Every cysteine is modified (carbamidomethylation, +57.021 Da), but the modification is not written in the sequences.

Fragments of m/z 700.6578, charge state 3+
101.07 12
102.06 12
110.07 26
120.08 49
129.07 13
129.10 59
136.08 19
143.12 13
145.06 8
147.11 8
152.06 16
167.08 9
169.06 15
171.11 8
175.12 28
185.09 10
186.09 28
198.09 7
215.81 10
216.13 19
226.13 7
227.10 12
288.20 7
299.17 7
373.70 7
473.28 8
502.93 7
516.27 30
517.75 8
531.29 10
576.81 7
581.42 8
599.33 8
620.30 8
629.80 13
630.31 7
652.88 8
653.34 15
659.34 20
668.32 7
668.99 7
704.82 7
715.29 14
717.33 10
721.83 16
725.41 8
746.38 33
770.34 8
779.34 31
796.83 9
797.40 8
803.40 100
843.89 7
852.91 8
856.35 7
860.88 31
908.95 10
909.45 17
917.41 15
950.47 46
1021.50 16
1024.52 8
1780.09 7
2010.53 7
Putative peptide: no reliable match

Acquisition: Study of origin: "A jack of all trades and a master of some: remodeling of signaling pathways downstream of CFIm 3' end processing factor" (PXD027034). The sample is from Homo sapiens. Sample details: material: cultured cells (cell line). Analysis was carried out on Q Exactive HF.